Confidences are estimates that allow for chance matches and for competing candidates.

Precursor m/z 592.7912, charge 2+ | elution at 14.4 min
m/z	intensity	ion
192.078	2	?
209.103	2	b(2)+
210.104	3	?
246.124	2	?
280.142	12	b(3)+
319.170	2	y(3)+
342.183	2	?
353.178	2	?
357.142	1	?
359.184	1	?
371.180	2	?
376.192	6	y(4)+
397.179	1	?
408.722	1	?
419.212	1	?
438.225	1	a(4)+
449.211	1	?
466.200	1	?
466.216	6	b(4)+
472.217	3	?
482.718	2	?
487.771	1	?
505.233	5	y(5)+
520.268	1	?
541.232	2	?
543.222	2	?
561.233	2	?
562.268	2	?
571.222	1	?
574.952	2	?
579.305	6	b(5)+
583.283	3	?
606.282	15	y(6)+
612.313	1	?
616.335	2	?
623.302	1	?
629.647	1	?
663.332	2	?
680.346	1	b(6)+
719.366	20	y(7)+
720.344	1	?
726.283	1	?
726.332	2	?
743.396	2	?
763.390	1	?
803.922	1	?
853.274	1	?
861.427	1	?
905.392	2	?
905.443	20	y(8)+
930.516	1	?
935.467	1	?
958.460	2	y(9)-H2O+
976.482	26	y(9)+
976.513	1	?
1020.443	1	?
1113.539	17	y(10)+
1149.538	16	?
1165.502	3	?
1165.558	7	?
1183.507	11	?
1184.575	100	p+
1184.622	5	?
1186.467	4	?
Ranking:
  AHAWLTEGSGR - 0.99
Modifications: none | Molecular formula: C51H77N17O16 | Calculated mass: 1183.5734 Da | Precursor error: -4.7 ppm | Explained intensity: 68% | Protein: Small ribosomal subunit protein uS9 (rpsI, B2URH5) | Location: 18-28 | Taxon: Akkermansia muciniphila | Specificity: one end was not made by the enzyme | Residues the ladder does not order: S9-R11

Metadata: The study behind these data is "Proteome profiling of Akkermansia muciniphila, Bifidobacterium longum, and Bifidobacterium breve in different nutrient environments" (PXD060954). Taxon: Akkermansia muciniphila ATCC BAA-835. Sample details: strain: ATCC BAA-835; treatment: monoculture; medium: BHI base medium; material: cell pellet; time: 24 h. Enzyme: trypsin. The instrument was timsTOF Pro.